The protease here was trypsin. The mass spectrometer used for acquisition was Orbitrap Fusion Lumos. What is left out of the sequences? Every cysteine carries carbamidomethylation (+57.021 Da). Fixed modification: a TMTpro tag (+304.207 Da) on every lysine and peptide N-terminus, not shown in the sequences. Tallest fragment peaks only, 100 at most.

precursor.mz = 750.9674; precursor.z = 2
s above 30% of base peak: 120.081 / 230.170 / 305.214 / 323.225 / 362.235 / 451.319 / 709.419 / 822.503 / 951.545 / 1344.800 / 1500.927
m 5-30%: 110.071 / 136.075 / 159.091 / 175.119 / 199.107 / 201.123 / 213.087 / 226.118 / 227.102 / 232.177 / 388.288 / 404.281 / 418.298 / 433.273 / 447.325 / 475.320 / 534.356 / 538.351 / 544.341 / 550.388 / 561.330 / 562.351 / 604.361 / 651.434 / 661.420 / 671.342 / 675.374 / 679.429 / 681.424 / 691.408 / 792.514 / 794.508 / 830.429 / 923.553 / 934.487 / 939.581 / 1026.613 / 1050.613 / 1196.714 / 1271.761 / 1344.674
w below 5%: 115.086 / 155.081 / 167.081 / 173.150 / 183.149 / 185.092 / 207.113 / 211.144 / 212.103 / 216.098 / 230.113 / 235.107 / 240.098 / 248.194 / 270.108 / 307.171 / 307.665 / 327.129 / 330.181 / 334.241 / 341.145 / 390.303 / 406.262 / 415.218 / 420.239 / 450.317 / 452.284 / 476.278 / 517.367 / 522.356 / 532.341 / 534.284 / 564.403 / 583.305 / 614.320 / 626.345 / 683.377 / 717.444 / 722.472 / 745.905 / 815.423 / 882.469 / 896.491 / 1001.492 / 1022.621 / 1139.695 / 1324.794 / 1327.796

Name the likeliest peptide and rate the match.
GLSFLEVK (confidence 99%)

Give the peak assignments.
Imm-F 120.081, tag ion 305.214, a1 334.241, b1 362.235, a2 447.325, y1 451.319, b2 475.320, a3 534.356, b3-18 544.341, y2 550.388, b3 562.351, y3-18 661.420, y3 679.429, a4 681.424, b4-18 691.408, b4 709.419, y4 792.514, a5 794.508, b5 822.503, a6 923.553, y5 939.581, b6 951.545, a7 1022.621, y6 1026.613, b7 1050.613, y7 1139.695, prec 1500.927

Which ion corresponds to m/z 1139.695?
m/z 1139.695 represents y7, namely the last 7 residues (LSFLEVK), charge 1+.

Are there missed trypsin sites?
Zero missed sites.

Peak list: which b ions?
b1, b2, b3, b4, b5, b6 and b7.